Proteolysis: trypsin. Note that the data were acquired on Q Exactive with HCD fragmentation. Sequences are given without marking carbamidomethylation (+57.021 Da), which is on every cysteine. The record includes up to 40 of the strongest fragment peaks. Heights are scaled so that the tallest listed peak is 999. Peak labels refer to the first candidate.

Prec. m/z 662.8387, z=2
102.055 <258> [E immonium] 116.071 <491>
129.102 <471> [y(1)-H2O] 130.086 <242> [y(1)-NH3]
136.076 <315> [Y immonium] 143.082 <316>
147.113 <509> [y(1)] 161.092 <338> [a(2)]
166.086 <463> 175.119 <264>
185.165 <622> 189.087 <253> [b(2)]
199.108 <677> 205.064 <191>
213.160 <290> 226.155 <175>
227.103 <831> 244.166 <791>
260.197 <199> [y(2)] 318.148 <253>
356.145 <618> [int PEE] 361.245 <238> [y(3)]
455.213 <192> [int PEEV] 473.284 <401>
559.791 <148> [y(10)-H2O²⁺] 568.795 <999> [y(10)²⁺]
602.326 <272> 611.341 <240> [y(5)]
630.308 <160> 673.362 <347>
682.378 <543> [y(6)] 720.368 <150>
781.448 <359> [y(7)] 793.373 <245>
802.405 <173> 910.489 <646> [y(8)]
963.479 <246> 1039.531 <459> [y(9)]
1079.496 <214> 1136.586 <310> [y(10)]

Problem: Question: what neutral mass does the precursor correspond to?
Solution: From (m/z − 1.00728) × 2 we get 1323.663 Da.

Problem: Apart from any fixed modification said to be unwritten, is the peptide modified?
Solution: None.

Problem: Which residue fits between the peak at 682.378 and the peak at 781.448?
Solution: Subtraction gives 99.070, which matches the residue mass of valine (V) (99.068).

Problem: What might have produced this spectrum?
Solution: STPEEVASYTLK
Reliability: probable

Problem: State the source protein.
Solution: Fructose-bisphosphate aldolase (D9Q98_002570, A0A9D4TTS5), residues 261 to 272.

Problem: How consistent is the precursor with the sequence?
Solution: The theoretical value, m/z 662.8352, yields a relative error of +5.3 ppm.